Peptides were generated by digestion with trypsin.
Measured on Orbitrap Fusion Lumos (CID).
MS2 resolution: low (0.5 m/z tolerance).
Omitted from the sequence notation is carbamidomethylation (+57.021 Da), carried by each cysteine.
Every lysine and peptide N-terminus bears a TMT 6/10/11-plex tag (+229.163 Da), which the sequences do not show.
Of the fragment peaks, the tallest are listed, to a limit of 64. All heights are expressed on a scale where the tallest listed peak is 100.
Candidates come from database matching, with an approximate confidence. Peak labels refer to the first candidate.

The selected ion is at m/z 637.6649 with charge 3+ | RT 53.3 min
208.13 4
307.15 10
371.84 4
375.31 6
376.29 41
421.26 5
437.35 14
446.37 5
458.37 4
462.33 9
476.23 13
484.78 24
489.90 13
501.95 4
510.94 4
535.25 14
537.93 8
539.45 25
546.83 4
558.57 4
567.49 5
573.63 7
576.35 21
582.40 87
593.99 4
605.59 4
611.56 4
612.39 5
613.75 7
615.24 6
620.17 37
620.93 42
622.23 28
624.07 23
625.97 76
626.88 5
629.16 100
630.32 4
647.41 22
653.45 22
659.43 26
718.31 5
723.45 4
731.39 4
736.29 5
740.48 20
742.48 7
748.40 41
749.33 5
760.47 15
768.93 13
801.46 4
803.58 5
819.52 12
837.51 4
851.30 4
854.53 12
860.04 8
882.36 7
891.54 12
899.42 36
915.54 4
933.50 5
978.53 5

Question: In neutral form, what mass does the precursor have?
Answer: The m/z less the proton mass (1.00728), all multiplied by 3, is 1909.973 Da.

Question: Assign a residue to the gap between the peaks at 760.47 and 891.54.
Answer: Peak-to-peak difference 131.07; matches methionine (M), residue mass 131.04.

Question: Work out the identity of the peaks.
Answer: 375.31 [y3] | 462.33 [y4] | 489.90 [b7 2+] | 510.94 [y10 2+] | 546.83 [b8 2+] | 576.35 [y5] | 582.40 [b9 2+] | 624.07 [b10-H2O 2+] | 647.41 [y6] | 659.43 [b4] | 731.39 [y7-NH3] | 742.48 [b5-H2O] | 748.40 [y7] | 749.33 [y7 iso1] | 760.47 [b5] | 768.93 [b13 2+] | 801.46 [y8-H2O] | 819.52 [y8] | 860.04 [b15-H2O 2+] | 891.54 [b6] | 915.54 [y9-H2O] | 933.50 [y9] | 978.53 [b7]

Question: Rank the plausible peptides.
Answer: LNTTTMSNATANSSIR, probability 0.99

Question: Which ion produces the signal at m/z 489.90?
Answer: The ion b7 2+ gives the peak at m/z 489.90; it corresponds to the first 7 residues (LNTTTMS), charge 2+.

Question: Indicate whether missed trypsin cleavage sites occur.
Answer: Missed cleavages: none.

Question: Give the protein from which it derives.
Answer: Protein regulator of cytokinesis 1 (PRC1, O43663), residues 488 to 503.